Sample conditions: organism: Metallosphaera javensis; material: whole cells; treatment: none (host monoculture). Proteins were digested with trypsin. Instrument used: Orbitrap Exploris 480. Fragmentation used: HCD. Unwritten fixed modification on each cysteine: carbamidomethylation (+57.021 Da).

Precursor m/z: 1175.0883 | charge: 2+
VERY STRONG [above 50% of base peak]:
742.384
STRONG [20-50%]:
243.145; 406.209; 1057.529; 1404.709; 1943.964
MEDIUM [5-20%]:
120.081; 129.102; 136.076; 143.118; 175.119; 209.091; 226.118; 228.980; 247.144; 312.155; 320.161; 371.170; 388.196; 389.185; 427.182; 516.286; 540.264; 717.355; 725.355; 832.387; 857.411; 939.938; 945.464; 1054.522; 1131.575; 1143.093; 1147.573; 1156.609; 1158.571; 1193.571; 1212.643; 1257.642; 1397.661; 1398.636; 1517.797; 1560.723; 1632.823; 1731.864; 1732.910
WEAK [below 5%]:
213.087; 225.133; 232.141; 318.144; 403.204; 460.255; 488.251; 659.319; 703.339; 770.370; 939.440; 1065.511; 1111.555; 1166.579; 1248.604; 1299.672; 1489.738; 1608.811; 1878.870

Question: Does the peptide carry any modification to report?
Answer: No, none to report.

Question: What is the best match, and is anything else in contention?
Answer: NKYPDVDIFTVSIDPEINNR
Posterior probability: 99%
Close rivals: nothing close

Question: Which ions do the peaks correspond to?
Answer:
  120.08 immonium F
  136.08 immonium Y
  175.12 y1
  213.09 int(PD)
  225.13 b2-H2O
  226.12 b2-NH3
  243.15 b2
  312.16 int(PDV)
  388.20 b3-H2O
  389.19 b3-NH3
  403.20 y3
  406.21 b3
  427.18 int(PDVD)
  516.29 y4
  540.26 int(PDVDI)
  717.36 b6
  725.36 y6-NH3
  742.38 y6
  832.39 b7
  857.41 y7
  945.46 b8
  1057.53 y9
  1156.61 y10
  1166.58 p-NH3 2+
  1193.57 b10
  1257.64 y11
  1404.71 y12
  1517.80 y13
  1632.82 y14
  1943.96 y17

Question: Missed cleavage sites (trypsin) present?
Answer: 1; cleavage was missed after K2.

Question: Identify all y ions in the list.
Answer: y1, y3, y4, y6, y7, y9, y10, y11, y12, y13, y14 and y17.

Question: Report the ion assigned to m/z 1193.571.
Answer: At m/z 1193.571 the ion is b10, which denotes the first 10 residues (NKYPDVDIFT), charge 1+.

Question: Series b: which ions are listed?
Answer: b2, b3, b6, b7, b8 and b10.